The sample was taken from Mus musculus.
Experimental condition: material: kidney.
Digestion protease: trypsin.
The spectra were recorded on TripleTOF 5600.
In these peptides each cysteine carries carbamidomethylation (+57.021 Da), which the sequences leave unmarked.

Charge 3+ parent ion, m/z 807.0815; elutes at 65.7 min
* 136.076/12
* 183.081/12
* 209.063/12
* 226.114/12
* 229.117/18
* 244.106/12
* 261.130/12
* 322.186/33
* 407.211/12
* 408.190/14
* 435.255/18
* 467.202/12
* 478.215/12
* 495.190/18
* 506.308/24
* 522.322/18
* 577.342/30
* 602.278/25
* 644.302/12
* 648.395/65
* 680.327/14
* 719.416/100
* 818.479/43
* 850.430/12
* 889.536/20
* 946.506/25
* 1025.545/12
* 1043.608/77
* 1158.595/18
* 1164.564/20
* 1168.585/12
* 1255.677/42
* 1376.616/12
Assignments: immonium Y (136.076), internal LD (229.117), y2 (322.186), y4 (506.308), y5 (577.342), y6 (648.395), b7 (680.327), y7 (719.416), y8 (818.479), y9 (889.536), y11 (1043.608), b11 (1164.564), y13 (1255.677), b13 (1376.616)
Putative peptide: ASYISSAQLDQPDPGAVAAAAIFR
Estimated confidence: 90%
Precursor error: +2.0 ppm
Intensity explained: 65%
Bonds covered: 10 of 23
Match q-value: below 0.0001
Source protein: Triokinase/FMN cyclase (Tkfc, Q8VC30)
Taxon: Mus musculus